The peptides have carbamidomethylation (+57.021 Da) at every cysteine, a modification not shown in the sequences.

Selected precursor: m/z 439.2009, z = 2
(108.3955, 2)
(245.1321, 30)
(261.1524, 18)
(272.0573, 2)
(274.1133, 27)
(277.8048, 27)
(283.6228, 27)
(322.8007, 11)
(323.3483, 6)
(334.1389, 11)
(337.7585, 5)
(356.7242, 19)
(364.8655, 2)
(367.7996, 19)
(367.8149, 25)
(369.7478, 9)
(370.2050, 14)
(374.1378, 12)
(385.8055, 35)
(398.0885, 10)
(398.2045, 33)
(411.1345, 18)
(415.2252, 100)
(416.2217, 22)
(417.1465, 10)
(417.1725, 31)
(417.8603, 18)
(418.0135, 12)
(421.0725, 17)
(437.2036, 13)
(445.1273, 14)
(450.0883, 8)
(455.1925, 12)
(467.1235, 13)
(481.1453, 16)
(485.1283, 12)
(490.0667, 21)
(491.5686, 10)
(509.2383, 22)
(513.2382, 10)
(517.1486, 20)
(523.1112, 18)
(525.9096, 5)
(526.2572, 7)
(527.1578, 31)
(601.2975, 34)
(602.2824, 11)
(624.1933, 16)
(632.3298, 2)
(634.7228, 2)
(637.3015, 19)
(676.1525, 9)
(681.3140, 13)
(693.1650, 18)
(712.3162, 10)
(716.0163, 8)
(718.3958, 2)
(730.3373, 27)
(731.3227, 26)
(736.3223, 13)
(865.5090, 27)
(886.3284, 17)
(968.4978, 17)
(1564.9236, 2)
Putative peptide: FEGEPGNK
Estimated confidence: 0.98
Modifications: none | Chemical formula: C38H56N10O14 | Mass error: -12.0 ppm | Explained intensity: 22% | Neutral mass: 876.387 Da
Interpreted peaks:
  415.23 y4
  601.30 y6
  398.20 y4-NH3
  730.34 y7
  261.15 y2
  334.14 b3
  712.32 y7-H2O
  526.26 y5-H2O

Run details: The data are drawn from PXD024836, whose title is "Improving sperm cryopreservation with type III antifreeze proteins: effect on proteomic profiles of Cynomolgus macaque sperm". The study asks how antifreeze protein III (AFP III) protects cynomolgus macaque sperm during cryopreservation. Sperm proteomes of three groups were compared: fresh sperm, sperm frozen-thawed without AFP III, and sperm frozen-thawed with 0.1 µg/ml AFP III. Proteins were digested with trypsin. The instrument in this experiment was timsTOF Pro.